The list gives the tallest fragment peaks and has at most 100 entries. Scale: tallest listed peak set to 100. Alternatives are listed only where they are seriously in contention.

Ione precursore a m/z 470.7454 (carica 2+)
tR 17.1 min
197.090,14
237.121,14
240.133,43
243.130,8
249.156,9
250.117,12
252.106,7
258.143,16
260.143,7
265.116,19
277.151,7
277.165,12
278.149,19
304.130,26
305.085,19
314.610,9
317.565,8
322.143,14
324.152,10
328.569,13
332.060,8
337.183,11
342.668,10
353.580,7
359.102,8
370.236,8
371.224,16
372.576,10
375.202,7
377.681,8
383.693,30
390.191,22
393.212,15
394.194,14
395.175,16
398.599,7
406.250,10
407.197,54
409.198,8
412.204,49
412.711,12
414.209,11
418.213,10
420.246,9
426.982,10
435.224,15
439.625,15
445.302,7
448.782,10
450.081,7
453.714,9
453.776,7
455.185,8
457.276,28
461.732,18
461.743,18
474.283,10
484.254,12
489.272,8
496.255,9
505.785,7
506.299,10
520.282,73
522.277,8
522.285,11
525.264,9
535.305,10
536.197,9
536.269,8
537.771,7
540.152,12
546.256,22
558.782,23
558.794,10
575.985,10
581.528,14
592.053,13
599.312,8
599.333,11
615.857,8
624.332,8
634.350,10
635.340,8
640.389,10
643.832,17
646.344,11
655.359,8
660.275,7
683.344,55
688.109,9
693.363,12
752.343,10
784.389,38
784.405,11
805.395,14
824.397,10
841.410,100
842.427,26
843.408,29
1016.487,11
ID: VGTYIEKM [0.99]
Calculated mass: 939.4736 Da; Bonds covered: 6 of 7; From protein: NADH-ubiquinone oxidoreductase 75 kDa subunit, mitochondrial (Ndufs1, Q91VD9); Protein positions: 206-213; Protein's organism: Mus musculus; Measured neutral mass: 939.476 Da; Order not shown by the fragments: K7-M8
Assigned peaks: 240.133 is b3-H2O, 258.143 is b3, 260.143 is y2-H2O, 278.149 is y2, 383.693 is y6-H2O^2, 407.197 is y3, 412.204 is y7-H2O^2, 435.224 is GTYI internal, 461.743 is precursor-H2O^2, 520.282 is y4, 683.344 is y5, 784.389 is y6, 824.397 is y7-NH3, 841.410 is y7

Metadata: This sample is of Mus musculus origin. Sample details: material: plasma; extract: endogenous peptide extract. Undigested sample; no protease applied. MS used: timsTOF HT.